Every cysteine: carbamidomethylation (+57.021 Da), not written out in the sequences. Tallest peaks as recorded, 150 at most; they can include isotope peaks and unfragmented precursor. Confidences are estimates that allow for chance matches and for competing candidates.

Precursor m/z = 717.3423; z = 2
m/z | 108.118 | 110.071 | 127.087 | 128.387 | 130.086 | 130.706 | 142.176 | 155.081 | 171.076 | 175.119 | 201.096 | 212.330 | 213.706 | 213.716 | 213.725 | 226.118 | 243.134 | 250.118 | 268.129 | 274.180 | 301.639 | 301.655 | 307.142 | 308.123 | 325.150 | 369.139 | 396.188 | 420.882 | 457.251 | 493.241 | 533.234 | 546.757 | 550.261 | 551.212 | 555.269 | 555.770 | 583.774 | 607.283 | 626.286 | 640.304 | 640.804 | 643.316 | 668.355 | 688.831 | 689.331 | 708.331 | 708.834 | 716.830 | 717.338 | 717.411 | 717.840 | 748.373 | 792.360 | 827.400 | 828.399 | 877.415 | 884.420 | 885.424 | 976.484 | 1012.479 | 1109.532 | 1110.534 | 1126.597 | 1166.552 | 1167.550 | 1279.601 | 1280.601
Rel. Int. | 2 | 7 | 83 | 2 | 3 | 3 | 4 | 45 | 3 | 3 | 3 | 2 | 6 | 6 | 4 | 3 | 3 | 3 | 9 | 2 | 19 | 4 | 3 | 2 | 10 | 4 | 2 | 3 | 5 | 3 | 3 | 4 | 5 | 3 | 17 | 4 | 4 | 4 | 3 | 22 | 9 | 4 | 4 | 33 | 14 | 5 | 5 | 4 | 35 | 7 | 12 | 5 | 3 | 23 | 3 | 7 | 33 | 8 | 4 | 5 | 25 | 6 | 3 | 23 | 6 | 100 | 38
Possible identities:
1. GPP[Oxidation]GPQGPSGEQGPR - highly likely
Modifications: oxidation on P3
Molecular formula: C59H92N20O22
Monoisotopic mass: 1432.6695 Da
Error: +0.4 ppm
Intensity explained: 84%
Bond coverage: 10 of 14
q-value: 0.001
Residues whose order the peaks leave open: P8-S9, G10-E11, Q12-P14
Peaks accounted for:
ion	m/z
y(1) +R	175.12
y(4) +QGP	457.25
y(6) +GE	643.32
y(8) +PS	827.40
y(9) +G	884.42
y(10) +Q	1012.48
y(11) +P	1109.53
y(11) 2+	555.27
y(12) +G	1166.55
y(13) +P[Oxidation]	1279.60
y(13) 2+	640.30
y(14) 2+ +P	688.83
b(2) +GP	155.08
b(3) +P[Oxidation]	268.13
b(4) +G	325.15
b(6) +PQ	550.26
b(7) +G	607.28
y(6)-NH3	626.29
y(11)-NH3 2+	546.76
b(3)-H2O	250.12
b(4)-H2O	307.14
b(6)-NH3	533.23
a(2)	127.09
precursor-H2O 2+	708.33
precursor-NH3 2+	708.83
precursor 2+	717.34
int P[Oxidation]G	171.08
int PQ	226.12
int P[Oxidation]GPQ	396.19
int PP[Oxidation]GPQ	493.24
y(11) 2+ iso1	555.77
y(13) 2+ iso1	640.80
y(14) 2+ iso1	689.33
precursor 2+ iso1	717.84
y(8) iso1	828.40
y(9) iso1	885.42
y(11) iso1	1110.53
y(12) iso1	1167.55
y(13) iso1	1280.60

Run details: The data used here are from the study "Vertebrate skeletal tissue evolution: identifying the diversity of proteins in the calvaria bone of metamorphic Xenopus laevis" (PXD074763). organism=Xenopus laevis. Sample details: material: calvaria bone (frontoparietal); time: stage NF60 (metamorphic tadpole). The protease here was trypsin. The peptide ions were fragmented by HCD; the mass spectrometer was Q Exactive HF-X.